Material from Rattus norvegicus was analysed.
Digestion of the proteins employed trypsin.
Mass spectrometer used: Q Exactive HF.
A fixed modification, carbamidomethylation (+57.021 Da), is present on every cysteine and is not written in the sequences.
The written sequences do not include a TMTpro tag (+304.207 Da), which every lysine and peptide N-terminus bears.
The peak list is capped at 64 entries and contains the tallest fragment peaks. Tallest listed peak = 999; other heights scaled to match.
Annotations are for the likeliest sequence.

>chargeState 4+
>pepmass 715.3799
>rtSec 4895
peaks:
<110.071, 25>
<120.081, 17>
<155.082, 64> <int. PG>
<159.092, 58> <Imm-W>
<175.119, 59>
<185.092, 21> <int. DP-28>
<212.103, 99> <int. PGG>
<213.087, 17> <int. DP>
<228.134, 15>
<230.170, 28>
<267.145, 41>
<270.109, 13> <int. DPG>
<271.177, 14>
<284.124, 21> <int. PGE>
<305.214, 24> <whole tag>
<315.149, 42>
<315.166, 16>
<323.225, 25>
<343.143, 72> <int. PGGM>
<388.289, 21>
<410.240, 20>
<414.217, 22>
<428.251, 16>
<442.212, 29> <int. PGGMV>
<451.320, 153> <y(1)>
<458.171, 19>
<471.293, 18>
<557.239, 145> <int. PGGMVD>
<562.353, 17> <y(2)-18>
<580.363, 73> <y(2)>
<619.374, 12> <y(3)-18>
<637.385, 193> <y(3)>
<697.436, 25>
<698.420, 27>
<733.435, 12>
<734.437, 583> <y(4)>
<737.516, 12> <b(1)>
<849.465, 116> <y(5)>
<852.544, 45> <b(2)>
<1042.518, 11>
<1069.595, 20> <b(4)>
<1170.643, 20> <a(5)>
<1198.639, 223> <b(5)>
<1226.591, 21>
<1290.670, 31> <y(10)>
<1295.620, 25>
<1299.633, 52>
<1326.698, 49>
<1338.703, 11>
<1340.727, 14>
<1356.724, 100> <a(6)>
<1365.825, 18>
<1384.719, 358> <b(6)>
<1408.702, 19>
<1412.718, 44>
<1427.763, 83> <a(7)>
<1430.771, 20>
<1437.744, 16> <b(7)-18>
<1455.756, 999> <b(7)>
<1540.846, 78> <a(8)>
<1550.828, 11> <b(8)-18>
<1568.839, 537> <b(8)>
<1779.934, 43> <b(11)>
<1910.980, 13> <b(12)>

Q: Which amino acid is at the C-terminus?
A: Lysine, written K.

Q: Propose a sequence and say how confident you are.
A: KDCGEWAIPGGMVDPGEK
Confidence: 99%

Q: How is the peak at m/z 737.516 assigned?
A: m/z 737.516, ion b(1), the first residue (K), charge 1+.

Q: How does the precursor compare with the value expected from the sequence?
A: Compared with the calculated m/z (715.3804), the error amounts to -0.7 ppm.

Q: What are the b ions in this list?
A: b1, b2, b4, b5, b6, b7, b8, b11 and b12.

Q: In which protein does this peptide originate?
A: ADP-ribose pyrophosphatase, mitochondrial (Nudt9, Q5XIG0), residues 205 to 222.